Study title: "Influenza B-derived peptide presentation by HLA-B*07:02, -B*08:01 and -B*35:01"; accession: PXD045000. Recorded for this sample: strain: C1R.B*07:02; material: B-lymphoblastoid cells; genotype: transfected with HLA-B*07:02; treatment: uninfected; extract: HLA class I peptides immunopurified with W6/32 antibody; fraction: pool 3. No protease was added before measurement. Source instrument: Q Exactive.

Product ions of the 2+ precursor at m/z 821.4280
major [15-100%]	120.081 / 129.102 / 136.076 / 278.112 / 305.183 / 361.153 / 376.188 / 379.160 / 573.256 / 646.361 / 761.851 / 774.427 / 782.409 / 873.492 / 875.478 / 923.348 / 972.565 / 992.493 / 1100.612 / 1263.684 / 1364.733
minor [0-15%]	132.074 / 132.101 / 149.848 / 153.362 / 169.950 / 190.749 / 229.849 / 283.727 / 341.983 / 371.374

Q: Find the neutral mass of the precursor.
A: In daltons, 1640.841, from (m/z − 1.00728) × 2.

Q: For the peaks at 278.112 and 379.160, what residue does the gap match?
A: Subtraction gives 101.048, which matches the residue mass of threonine (T) (101.048).

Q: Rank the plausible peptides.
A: YNTYQVVQFNRLP (confidence 90%)

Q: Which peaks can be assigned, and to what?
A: y5 at 646.36, y6 at 774.43, y7 at 873.49, y8 at 972.57, y9 at 1100.61, y10 at 1263.68, y11 at 1364.73, b2 at 278.11, b3 at 379.16, b3-18 at 361.15, Imm-F at 120.08, Imm-Y at 136.08

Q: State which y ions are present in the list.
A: y5, y6, y7, y8, y9, y10 and y11.